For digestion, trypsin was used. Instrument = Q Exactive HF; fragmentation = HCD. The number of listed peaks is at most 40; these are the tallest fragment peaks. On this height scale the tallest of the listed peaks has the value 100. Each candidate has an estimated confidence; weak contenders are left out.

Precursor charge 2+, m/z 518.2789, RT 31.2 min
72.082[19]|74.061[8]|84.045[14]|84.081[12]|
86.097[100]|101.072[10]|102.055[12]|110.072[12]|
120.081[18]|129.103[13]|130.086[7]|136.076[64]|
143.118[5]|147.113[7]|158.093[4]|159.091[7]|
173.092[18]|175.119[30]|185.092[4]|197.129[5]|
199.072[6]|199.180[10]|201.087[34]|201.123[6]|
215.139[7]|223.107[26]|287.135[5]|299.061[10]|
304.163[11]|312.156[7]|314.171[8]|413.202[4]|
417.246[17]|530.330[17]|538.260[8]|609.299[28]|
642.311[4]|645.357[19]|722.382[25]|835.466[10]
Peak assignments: 86.10 is immonium L/I; 201.09 is b2; 175.12 is y1; 609.30 is y5; 722.38 is y6; 173.09 is a2; 120.08 is immonium F; 84.05 is immonium E-H2O; 102.06 is immonium E; 304.16 is y2; 835.47 is y7; 538.26 is y4; 314.17 is b3; 287.14 is y2-NH3; 158.09 is y1-NH3
Top candidate: AEIIASFER [99%]
Mods: none
Observed mass: 1034.543 Da
Order not fixed by the main ion series: A1-E2, S6-F7